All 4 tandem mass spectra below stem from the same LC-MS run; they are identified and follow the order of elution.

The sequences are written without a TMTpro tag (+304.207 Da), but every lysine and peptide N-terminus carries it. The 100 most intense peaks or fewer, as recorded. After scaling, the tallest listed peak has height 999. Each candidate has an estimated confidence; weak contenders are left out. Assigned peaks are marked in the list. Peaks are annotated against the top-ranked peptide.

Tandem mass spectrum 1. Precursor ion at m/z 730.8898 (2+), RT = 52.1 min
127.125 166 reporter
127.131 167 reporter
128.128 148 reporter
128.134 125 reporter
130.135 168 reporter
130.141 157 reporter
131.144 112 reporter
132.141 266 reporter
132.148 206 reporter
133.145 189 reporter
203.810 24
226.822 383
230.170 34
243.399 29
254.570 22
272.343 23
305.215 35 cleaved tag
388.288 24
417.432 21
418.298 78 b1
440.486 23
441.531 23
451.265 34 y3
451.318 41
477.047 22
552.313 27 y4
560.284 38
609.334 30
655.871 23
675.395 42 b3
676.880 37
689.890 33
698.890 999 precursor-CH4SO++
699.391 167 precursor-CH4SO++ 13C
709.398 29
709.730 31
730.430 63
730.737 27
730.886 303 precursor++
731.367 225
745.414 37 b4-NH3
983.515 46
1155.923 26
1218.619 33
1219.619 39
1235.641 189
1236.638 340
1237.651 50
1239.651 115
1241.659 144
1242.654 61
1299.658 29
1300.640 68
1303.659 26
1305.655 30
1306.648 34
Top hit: LQESM[+15.9949]TYIR
Reliability: 90%
Other candidates: none
Precursor error: -1.0 ppm

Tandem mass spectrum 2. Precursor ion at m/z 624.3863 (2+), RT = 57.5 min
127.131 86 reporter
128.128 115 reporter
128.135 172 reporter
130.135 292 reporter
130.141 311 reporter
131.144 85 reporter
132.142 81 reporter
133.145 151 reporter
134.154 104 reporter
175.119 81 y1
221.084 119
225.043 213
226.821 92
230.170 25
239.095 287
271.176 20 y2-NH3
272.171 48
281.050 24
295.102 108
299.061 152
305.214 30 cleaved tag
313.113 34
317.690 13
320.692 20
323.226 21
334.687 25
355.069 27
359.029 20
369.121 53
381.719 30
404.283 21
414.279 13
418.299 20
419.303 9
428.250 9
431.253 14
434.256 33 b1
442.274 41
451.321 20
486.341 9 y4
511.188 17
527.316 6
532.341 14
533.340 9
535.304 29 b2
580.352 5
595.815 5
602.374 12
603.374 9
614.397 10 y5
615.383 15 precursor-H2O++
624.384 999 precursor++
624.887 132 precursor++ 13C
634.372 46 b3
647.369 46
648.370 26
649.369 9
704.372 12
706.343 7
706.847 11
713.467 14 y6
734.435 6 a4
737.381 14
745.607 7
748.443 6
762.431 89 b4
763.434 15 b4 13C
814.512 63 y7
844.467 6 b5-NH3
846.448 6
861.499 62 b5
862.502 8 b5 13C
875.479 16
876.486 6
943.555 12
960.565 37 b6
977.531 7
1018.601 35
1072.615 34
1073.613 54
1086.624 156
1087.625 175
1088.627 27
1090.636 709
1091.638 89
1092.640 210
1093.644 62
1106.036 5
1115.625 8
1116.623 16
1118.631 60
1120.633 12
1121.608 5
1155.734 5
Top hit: ETVQVVLR
Reliability: 90%
Other candidates: none
Precursor error: +0.9 ppm

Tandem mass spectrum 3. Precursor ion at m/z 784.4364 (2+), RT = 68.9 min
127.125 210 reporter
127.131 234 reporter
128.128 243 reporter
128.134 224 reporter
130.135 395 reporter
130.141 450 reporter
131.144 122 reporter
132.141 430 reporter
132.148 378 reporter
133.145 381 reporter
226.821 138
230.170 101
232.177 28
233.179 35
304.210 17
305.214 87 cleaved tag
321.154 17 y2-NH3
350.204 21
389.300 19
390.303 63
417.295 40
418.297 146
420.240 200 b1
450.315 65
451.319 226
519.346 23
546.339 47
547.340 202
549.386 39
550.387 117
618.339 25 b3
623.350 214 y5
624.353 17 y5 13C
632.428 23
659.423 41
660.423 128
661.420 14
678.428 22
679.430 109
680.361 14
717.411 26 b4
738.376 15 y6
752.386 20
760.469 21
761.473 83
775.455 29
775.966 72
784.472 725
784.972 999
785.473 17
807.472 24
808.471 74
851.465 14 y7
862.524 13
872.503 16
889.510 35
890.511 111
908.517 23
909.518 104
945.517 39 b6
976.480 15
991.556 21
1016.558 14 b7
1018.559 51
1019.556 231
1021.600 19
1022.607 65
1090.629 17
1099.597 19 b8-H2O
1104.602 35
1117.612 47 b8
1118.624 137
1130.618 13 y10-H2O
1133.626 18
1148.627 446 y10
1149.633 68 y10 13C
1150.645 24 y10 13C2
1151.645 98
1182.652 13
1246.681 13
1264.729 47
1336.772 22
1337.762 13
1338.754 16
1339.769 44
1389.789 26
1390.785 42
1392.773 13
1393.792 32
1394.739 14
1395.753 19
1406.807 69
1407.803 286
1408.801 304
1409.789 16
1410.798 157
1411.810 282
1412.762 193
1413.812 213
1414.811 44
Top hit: DPTVLDATIYR
Reliability: 99%
Other candidates: none
Precursor error: +0.3 ppm
Probably co-isolated: LELTEEVK [z=2] - y1 451.319, b2 547.340, y2 550.387, b3 660.423, y3 679.430, b4 761.473, y4 808.471, b5 890.511, y5 909.518, b6 1019.556, y6 1022.607, b7 1118.624, y7 1151.645

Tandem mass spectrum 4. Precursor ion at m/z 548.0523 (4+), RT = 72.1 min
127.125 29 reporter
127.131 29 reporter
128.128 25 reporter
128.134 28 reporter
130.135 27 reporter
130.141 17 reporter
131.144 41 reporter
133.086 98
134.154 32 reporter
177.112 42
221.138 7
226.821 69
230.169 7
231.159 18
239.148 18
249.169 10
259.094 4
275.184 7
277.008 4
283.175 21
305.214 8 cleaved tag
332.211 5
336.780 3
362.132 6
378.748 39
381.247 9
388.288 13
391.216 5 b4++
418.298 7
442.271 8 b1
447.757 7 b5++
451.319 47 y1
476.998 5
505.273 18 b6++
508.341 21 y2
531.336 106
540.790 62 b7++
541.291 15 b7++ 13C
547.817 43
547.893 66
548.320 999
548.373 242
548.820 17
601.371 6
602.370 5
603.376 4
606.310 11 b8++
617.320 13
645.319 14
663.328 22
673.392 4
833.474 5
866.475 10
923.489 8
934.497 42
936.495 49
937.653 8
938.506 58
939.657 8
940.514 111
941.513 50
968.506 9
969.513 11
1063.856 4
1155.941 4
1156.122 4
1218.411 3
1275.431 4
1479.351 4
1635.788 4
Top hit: HPQNLDAMIEEVGK
Reliability: 99%
Other candidates: none
Precursor error: -0.3 ppm

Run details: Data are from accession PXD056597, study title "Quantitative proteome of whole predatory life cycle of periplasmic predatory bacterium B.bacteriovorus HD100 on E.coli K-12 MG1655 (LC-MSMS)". The sample was taken from Bdellovibrio bacteriovorus HD100. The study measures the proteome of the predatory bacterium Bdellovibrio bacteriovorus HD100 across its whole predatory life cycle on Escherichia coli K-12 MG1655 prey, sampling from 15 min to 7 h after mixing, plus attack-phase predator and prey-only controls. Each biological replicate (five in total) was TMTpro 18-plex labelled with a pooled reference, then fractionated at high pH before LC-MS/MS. Conditions of this sample: strain: HD100 and K-12 MG1655; material: cell pellet; genotype: wild type; medium: Ca/HEPES buffer. The proteins underwent trypsin digestion. Instrument | Orbitrap Fusion Lumos.